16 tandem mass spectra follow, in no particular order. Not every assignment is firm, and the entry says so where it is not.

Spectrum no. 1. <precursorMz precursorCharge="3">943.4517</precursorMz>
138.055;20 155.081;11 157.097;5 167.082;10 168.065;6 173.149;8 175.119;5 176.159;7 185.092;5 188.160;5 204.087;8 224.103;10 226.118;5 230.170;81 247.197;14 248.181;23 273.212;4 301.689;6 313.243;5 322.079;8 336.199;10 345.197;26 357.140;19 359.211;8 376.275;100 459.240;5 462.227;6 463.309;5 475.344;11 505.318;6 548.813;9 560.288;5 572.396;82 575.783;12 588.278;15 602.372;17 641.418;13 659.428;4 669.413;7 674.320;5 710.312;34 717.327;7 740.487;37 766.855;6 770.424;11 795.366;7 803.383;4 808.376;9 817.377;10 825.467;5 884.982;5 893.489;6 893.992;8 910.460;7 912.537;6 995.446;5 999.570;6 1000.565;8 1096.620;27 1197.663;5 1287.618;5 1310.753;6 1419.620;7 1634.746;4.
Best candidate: no peptide assigned

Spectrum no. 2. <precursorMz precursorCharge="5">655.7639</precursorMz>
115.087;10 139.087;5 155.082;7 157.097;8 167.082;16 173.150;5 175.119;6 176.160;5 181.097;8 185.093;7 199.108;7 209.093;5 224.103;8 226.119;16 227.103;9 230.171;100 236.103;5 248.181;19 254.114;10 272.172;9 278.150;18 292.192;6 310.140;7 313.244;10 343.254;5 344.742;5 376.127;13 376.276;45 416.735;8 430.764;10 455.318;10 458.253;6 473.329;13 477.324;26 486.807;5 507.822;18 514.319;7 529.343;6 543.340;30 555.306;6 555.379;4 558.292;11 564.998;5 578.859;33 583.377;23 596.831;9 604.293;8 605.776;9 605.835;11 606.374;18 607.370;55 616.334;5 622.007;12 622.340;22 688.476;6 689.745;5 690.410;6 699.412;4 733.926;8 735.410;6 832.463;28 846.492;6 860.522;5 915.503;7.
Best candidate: [TMT6plex]-TK[TMT6plex]PTQAAGPSSPQK[TMT6plex]PPT[Phospho]PEETK[TMT6plex] via the M+1 peak, probability 98%
Peak assignments:
376.276 → y1
477.324 → y2
735.410 → y4
832.463 → y5
416.735 → y5(2+)
604.293 → y8(2+)
688.476 → b2
344.742 → b2(2+)
507.822 → b5(2+)
543.340 → b6(2+)
578.859 → b7(2+)
607.370 → b8(2+)
699.412 → b10(2+)
689.745 → b14(3+)
915.503 → y6-H3PO4
458.253 → y6-H3PO4(2+)
555.306 → y8-H3PO4(2+)
690.410 → b10-H2O(2+)
733.926 → b11-H2O(2+)
155.082 → int. GP
157.097 → int. PS-CO
167.082 → int. PS-H2O
181.097 → int. PT-H2O
185.093 → int. PS
199.108 → int. PT
209.093 → int. PE-H2O
226.119 → int. PQ
227.103 → int. PE
376.127 → int. PPT[Phospho]
455.318 → int. K[TMT6plex]P
583.377 → int. PQK[TMT6plex]
230.171 → cleaved tag

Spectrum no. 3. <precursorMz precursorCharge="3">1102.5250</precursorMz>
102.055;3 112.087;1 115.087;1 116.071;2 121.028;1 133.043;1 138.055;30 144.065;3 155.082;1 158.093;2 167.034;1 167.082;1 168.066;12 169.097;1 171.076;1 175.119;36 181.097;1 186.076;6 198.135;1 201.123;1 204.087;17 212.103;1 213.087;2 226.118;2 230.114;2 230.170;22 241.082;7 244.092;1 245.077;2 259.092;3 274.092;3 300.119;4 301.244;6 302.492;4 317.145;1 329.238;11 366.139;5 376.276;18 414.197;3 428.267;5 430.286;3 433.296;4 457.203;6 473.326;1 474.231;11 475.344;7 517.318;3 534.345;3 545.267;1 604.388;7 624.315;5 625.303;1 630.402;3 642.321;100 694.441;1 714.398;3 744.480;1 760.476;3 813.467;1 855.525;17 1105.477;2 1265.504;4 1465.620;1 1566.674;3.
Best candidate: not identified

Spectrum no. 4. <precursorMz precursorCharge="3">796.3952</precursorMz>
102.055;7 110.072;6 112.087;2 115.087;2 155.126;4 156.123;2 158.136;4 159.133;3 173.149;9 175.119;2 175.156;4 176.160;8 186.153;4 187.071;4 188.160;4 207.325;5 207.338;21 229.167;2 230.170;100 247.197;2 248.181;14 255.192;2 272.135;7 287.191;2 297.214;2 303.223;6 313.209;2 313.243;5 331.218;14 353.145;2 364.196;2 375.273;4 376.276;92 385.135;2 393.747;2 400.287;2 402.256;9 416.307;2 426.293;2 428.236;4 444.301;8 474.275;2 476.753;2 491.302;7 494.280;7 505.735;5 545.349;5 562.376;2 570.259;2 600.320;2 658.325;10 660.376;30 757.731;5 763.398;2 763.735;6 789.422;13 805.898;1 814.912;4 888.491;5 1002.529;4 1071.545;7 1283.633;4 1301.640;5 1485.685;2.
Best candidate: [TMT6plex]-TLTDEVNSPDS[Phospho]DRRDK[TMT6plex] via the M+1 peak, probability 98%
Peak assignments:
376.276 → y1
491.302 → y2
402.256 → y4(2+)
331.218 → b1
444.301 → b2
545.349 → b3
660.376 → b4
789.422 → b5
888.491 → b6
1002.529 → b7
1301.640 → b10
474.275 → y2-NH3
393.747 → y4-NH3(2+)
494.280 → y6-H3PO4(2+)
600.320 → y8-H3PO4(2+)
814.912 → y12-H3PO4(2+)
426.293 → b2-H2O
1071.545 → b8-H2O
1283.633 → b10-H2O
1485.685 → b12-H3PO4
303.223 → a1
416.307 → a2
763.398 → p-H3PO4(3+)
272.135 → int. DR
313.209 → int. RR
428.236 → int. DRR
102.055 → immonium E
112.087 → immonium R-NH3
230.170 → cleaved tag
763.735 → p-H3PO4(3+) 13C

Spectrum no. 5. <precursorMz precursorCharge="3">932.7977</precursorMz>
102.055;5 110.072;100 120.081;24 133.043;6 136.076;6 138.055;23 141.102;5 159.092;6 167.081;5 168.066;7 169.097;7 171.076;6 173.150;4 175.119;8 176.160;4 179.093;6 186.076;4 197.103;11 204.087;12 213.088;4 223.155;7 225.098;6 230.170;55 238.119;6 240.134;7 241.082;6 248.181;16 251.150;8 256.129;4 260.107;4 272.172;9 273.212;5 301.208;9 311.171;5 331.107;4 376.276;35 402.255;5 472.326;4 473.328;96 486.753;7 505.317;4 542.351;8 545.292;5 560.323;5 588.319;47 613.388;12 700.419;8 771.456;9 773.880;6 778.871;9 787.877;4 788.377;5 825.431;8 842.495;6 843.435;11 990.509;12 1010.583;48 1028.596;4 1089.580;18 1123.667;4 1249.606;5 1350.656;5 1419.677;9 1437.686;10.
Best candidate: unassigned

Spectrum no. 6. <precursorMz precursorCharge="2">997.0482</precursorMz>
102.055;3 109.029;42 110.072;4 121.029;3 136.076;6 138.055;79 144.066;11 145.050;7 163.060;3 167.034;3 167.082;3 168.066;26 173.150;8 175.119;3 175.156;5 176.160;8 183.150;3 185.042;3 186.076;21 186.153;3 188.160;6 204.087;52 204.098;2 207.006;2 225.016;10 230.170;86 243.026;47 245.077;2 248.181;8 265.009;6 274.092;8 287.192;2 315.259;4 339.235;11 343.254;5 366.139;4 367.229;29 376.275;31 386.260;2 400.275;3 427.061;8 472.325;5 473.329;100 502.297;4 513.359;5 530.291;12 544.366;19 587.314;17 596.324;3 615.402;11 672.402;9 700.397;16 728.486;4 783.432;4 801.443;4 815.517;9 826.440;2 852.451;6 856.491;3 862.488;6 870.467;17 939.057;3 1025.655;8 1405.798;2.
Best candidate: [TMT6plex]-HYGITS[Phospho]PISLAAPK[TMT6plex], probability 98%
Peak assignments:
376.275 → y1
473.329 → y2
544.366 → y3
615.402 → y4
728.486 → y5
815.517 → y6
1025.655 → y8
367.229 → b1
530.291 → b2
587.314 → b3
700.397 → b4
801.443 → b5
783.432 → b5-H2O
870.467 → b6-H3PO4
339.235 → a1
502.297 → a2
672.402 → a4
110.072 → immonium H
136.076 → immonium Y
230.170 → cleaved tag

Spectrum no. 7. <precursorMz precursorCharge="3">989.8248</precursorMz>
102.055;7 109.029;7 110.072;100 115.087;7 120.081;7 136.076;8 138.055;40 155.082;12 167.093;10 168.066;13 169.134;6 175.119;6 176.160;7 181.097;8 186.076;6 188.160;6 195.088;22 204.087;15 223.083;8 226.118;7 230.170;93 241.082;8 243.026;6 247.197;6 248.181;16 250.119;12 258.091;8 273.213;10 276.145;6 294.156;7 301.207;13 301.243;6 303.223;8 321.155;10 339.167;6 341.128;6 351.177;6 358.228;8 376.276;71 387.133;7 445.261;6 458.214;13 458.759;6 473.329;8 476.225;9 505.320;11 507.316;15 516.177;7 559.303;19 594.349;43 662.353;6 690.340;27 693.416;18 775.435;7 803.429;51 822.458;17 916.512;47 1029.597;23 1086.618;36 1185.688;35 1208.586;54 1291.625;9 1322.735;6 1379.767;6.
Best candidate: no peptide assigned

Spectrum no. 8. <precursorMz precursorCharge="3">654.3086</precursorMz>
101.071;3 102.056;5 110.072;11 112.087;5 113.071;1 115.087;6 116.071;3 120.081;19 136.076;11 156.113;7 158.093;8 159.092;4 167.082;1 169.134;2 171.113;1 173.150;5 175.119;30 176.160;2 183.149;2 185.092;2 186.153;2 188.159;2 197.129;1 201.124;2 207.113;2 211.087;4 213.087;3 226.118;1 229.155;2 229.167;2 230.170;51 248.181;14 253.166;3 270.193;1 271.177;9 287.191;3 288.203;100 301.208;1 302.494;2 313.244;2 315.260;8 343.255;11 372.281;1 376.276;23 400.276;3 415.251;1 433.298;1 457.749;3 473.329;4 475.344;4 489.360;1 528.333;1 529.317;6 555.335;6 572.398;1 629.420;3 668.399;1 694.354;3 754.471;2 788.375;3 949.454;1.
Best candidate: [TMT6plex]-GLERNDS[Phospho]WGSFDLR, probability 85%; or [TMT6plex]-GLERNDSWGS[Phospho]FDLR, probability 10%
Peak assignments (first sequence):
175.119 → y1
288.203 → y2
694.354 → y6
287.191 → b1
400.276 → b2
529.317 → b3
457.749 → b6(2+)
158.093 → y1-NH3
270.193 → y2-H2O
271.177 → y2-NH3
949.454 → y8-H3PO4
668.399 → b4-NH3
788.375 → b12-H3PO4(2+)
372.281 → a2
102.056 → immonium E
112.087 → immonium R-NH3
120.081 → immonium F
159.092 → immonium W
230.170 → cleaved tag

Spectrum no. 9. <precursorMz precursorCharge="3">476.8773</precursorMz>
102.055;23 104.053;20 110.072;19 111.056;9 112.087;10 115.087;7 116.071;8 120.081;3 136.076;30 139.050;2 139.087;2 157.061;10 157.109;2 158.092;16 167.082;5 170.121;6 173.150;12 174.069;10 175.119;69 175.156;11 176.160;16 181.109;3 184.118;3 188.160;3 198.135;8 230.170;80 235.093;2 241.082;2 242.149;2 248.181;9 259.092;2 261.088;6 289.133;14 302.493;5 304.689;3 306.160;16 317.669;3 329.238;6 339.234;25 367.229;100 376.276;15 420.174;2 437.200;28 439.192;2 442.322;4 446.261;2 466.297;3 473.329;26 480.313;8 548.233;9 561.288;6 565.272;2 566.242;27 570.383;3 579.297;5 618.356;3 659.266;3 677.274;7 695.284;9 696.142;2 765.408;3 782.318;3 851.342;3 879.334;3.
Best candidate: [TMT6plex]-HLS[Phospho]SEEMMR, probability 90%; or [TMT6plex]-HLSS[Phospho]EEMMR, probability 10%
Peak assignments (first sequence):
175.119 → y1
306.160 → y2
437.200 → y3
566.242 → y4
695.284 → y5
782.318 → y6
367.229 → b1
184.118 → b1(2+)
480.313 → b2
157.109 → y1-H2O
158.092 → y1-NH3
289.133 → y2-NH3
420.174 → y3-NH3
548.233 → y4-H2O
677.274 → y5-H2O
851.342 → y7-H3PO4
765.408 → b5-H3PO4
339.234 → a1
241.082 → int. EE-H2O
259.092 → int. EE
261.088 → int. EM
102.055 → immonium E
104.053 → immonium M
110.072 → immonium H
112.087 → immonium R-NH3
230.170 → cleaved tag

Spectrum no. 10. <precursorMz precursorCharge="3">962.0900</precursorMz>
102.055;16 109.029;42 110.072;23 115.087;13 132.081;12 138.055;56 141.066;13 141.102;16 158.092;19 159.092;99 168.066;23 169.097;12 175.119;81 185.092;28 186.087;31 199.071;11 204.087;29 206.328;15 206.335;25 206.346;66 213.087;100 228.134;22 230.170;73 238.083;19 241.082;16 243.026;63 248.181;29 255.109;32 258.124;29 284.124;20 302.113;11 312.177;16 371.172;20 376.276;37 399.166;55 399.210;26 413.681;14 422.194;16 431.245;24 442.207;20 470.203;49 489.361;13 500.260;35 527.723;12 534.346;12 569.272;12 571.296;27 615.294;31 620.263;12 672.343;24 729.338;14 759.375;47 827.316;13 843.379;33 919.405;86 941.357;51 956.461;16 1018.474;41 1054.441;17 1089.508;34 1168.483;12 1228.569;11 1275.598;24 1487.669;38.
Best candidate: [TMT6plex]-SNS[Phospho]DNNLNASAPDWAVC[Carbamidomethyl]STATSHR, probability 95%
Peak assignments:
175.119 → y1
312.177 → y2
399.210 → y3
500.260 → y4
571.296 → y5
672.343 → y6
759.375 → y7
919.405 → y8
1018.474 → y9
1089.508 → y10
1275.598 → y11
1487.669 → y13
431.245 → b2
827.316 → b5
941.357 → b6
1054.441 → b7
1168.483 → b8
158.092 → y1-NH3
615.294 → b4-H3PO4
729.338 → b5-H3PO4
843.379 → b6-H3PO4
956.461 → b7-H3PO4
1228.569 → b10-H3PO4
141.102 → int. AP-CO
169.097 → int. AP
185.092 → int. PD-CO
186.087 → int. NA
213.087 → int. PD
228.134 → int. NL
258.124 → int. WA
284.124 → int. APD
302.113 → int. DW
399.166 → int. PDW
470.203 → int. APDW
569.272 → int. PDWAV
110.072 → immonium H
159.092 → immonium W
230.170 → cleaved tag

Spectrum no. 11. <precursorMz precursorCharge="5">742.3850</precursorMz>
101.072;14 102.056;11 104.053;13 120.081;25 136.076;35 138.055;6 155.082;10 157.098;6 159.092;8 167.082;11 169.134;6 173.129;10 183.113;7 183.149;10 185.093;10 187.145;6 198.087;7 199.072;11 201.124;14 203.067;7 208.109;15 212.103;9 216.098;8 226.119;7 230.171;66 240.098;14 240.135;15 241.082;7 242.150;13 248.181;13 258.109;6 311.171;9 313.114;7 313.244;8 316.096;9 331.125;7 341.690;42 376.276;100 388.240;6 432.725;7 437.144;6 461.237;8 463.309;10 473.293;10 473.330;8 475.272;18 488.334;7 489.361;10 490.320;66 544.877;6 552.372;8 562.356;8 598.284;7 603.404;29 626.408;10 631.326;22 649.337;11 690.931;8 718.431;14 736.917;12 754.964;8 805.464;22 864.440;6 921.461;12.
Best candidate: unidentified

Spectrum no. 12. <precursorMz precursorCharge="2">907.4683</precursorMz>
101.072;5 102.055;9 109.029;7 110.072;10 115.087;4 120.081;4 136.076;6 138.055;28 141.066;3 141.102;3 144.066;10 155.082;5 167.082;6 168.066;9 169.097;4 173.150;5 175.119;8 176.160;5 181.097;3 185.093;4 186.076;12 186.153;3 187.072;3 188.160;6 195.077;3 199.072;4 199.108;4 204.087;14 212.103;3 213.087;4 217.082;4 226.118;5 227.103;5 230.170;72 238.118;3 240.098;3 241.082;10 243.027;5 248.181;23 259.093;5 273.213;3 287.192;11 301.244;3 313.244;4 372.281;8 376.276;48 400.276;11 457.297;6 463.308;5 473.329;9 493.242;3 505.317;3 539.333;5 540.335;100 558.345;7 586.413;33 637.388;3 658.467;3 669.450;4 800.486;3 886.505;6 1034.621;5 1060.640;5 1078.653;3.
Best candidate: [TMT6plex]-GIGT[Phospho]PPNTT[Phospho]PIK[TMT6plex], probability 80%; or [TMT6plex]-GIGTPPNT[Phospho]T[Phospho]PIK[TMT6plex], probability 15%
Peak assignments (first sequence):
376.276 → y1
586.413 → y3
287.192 → b1
400.276 → b2
457.297 → b3
669.450 → y4-H3PO4
1078.653 → y8-H3PO4
540.335 → b4-H3PO4
637.388 → b5-H3PO4
372.281 → a2
230.170 → cleaved tag

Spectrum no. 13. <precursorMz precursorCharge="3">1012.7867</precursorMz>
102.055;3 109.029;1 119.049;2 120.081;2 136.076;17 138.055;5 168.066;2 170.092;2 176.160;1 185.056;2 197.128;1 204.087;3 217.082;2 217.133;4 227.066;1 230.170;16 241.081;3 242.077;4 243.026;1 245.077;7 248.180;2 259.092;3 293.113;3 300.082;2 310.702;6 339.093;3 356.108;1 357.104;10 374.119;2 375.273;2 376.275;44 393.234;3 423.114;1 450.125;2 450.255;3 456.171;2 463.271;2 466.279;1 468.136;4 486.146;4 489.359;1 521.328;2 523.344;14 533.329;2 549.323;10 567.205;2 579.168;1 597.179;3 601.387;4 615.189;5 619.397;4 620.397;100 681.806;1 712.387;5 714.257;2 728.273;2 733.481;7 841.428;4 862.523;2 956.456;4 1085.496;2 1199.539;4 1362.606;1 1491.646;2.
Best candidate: [TMT6plex]-YGVYEDENYEVGS[Phospho]DDEEIPFK[TMT6plex] via the M+1 peak, probability 99%
Peak assignments:
376.275 → y1
523.344 → y2
620.397 → y3
310.702 → y3(2+)
733.481 → y4
862.523 → y5
393.234 → b1
450.255 → b2
549.323 → b3
712.387 → b4
841.428 → b5
956.456 → b6
1085.496 → b7
1199.539 → b8
1362.606 → b9
1491.646 → b10
521.328 → a3
217.082 → int. ED-CO
227.066 → int. ED-H2O
241.081 → int. EE-H2O
245.077 → int. ED
259.092 → int. EE
293.113 → int. YE
356.108 → int. EDE-H2O
374.119 → int. EDE
102.055 → immonium E
120.081 → immonium F
136.076 → immonium Y
230.170 → cleaved tag

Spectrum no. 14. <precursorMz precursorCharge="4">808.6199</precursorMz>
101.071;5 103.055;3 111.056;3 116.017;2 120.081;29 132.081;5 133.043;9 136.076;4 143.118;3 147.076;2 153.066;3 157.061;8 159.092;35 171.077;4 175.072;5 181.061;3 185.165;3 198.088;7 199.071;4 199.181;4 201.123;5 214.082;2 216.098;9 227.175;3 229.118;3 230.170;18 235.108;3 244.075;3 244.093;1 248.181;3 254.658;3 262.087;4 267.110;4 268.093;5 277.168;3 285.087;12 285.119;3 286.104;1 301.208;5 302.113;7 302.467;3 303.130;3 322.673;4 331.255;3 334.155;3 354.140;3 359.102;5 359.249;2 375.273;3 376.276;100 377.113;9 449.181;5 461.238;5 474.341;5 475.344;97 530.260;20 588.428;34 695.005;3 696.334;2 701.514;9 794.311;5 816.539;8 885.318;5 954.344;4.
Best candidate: none found

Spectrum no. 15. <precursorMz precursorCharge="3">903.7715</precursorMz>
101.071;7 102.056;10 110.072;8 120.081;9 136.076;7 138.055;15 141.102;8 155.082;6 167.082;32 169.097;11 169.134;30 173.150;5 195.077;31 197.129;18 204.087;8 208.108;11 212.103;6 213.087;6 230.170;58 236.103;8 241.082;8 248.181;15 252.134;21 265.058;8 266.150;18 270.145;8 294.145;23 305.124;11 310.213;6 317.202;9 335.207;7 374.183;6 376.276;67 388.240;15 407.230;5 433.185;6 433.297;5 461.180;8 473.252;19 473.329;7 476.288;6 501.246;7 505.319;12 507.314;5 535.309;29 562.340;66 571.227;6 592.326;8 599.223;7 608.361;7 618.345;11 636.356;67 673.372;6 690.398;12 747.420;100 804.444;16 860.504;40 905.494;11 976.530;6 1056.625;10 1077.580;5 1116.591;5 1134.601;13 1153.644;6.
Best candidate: unassigned

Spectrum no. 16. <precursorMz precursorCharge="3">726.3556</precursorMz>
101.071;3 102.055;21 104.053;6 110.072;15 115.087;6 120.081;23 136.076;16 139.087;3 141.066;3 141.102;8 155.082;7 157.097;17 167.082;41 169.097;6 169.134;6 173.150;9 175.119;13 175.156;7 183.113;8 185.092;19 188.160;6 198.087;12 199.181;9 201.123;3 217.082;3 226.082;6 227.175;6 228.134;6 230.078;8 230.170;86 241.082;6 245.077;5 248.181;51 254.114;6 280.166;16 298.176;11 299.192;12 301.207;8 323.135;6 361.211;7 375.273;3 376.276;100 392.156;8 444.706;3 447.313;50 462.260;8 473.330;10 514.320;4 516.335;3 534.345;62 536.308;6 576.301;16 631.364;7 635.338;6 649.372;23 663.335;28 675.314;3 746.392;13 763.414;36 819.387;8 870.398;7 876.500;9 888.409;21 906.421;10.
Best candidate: [TMT6plex]-MTNSSSS[Phospho]PSLLNDSAK[TMT6plex], probability 40%; or [TMT6plex]-MTNSS[Phospho]SSPSLLNDSAK[TMT6plex], probability 30%; or [TMT6plex]-MTNSSS[Phospho]SPSLLNDSAK[TMT6plex], probability 20%; or [TMT6plex]-MTNSSSSPS[Phospho]LLNDSAK[TMT6plex], probability 5%
Peak assignments (first sequence):
376.276 → y1
447.313 → y2
534.345 → y3
649.372 → y4
763.414 → y5
876.500 → y6
361.211 → b1
462.260 → b2
576.301 → b3
663.335 → b4
516.335 → y3-H2O
631.364 → y4-H2O
746.392 → y5-NH3
819.387 → b6-H2O
906.421 → b7-H3PO4
635.338 → a4
157.097 → int. PS-CO
167.082 → int. PS-H2O
183.113 → int. SL-H2O
185.092 → int. PS
199.181 → int. LL-CO
201.123 → int. SL
227.175 → int. LL
228.134 → int. LN
230.078 → int. ND
280.166 → int. PSL-H2O
298.176 → int. PSL
104.053 → immonium M
230.170 → cleaved tag

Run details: Sample origin: Homo sapiens. The experiment used Q Exactive as its mass spectrometer.